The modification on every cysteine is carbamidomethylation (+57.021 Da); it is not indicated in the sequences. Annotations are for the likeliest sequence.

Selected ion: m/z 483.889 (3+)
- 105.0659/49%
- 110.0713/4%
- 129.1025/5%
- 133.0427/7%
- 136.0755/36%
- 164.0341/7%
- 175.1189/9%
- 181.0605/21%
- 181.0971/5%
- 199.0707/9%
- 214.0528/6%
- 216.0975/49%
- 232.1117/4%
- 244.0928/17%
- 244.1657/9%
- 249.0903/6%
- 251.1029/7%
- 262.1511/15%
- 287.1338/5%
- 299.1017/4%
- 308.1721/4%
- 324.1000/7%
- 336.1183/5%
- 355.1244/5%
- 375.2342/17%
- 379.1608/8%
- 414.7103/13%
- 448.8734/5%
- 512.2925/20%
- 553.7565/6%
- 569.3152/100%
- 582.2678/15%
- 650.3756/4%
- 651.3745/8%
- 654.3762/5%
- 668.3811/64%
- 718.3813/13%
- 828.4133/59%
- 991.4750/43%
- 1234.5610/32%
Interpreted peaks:
110.0713 → H immonium
133.0427 → C(cam) immonium
136.0755 → Y immonium
175.1189 → y1
199.0707 → b2-NH3
216.0975 → b2
244.0928 → AGD internal
262.1511 → y2
287.1338 → b3
308.1721 → GHL internal
324.1000 → YC internal
336.1183 → GDY internal
375.2342 → y3
414.7103 → y7^2
512.2925 → y4
553.7565 → y9^2
569.3152 → y5
582.2678 → y10^2
650.3756 → y6-H2O
668.3811 → y6
828.4133 → y7
991.4750 → y8
1234.5610 → y11
Best candidate: SQAGDYCVGHLSR
Reliability: very high
Formula: C59H92N20O21S; Calculated monoisotopic mass: 1448.6467 Da; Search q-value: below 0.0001; From protein: DNA-directed RNA polymerase subunit (SMACR_06162, A0A8S8ZRC5); Observed mass: 1448.645 Da; Residues whose order the peaks leave open: S1-Q2

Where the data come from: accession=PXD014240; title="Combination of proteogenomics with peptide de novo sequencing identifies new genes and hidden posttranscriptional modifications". Organism(s): Sordaria macrospora. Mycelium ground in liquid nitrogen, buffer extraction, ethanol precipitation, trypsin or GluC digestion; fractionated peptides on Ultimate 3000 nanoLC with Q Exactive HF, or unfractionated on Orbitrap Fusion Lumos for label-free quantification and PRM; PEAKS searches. Experimental condition: strain: R19027 (wild type); genotype: wild type; genome: PRJNA391581; material: mycelium; time: 7 days; medium: BMM liquid medium; method: trypsin digestion, pH 8. The protein sample was treated with trypsin for digestion.